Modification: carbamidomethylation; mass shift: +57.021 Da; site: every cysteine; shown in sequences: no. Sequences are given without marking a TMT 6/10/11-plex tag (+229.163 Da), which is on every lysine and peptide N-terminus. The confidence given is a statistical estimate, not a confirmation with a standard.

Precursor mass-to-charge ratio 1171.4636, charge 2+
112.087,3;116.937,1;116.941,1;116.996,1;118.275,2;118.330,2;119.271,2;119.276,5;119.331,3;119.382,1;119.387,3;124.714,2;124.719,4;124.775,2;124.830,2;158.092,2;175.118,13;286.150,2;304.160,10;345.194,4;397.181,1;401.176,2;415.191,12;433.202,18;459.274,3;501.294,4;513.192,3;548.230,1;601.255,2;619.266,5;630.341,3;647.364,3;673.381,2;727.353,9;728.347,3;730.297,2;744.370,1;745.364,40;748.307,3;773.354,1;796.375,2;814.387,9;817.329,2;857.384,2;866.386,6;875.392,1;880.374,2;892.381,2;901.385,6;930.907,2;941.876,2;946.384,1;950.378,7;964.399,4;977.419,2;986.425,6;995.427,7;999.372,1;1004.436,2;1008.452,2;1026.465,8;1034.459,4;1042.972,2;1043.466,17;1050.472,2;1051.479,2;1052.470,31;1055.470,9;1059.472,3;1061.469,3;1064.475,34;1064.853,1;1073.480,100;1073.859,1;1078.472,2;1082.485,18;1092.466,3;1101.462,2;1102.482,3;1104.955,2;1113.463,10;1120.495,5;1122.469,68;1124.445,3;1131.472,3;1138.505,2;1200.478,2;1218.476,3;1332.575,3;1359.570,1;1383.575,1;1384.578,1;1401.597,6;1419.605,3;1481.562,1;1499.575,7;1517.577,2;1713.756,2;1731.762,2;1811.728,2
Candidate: DREDS[+79.9663]PDRFS[+79.9663]EADEER (0.99)
Calculated monoisotopic mass: 2340.9100 Da
Matched intensity: 41%
Cleavages seen: 11 of 15
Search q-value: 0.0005
Source protein: Clathrin interactor 1a (clint1a, Q6DRL7)
Neutral mass: 2340.913 Da
Order not fixed by the main ion series: S5-D7, R8-S10
Marked peaks: 175.118 (y1), 304.160 (y2), 433.202 (y3), 548.230 (y4), 619.266 (y5), 748.307 (y6), 1218.476 (y9), 999.372 (y15++), 345.194 (b1), 501.294 (b2), 630.341 (b3), 745.364 (b4), 1124.445 (b7), 158.092 (y1-NH3), 286.150 (y2-H2O), 415.191 (y3-H2O), 601.255 (y5-H2O), 730.297 (y6-H2O), 817.329 (y7-H3PO4), 964.399 (y8-H3PO4), 1120.495 (y9-H3PO4), 1332.575 (y11-H3PO4), 1499.575 (y12-H3PO4), 950.378 (y15-H3PO4++), 727.353 (b4-H2O), 814.387 (b5-H3PO4), 1026.465 (b7-H3PO4), 1811.728 (b13-H3PO4), 1122.469 (precursor-H3PO4++), 401.176 (int. RED), 112.087 (R-NH3 immonium)

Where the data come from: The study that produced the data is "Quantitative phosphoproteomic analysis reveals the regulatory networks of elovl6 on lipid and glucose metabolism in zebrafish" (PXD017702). Organism(s): Danio rerio. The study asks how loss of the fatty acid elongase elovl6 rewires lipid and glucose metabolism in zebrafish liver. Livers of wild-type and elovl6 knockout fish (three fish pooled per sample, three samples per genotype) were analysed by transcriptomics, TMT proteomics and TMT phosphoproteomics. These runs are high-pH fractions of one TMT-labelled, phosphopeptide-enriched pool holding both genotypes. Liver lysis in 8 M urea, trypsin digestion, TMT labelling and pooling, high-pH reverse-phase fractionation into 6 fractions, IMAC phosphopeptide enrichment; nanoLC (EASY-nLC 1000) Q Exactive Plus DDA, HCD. The digesting enzyme was trypsin. The instrument in this experiment was Q Exactive Plus; ions were fragmented by HCD.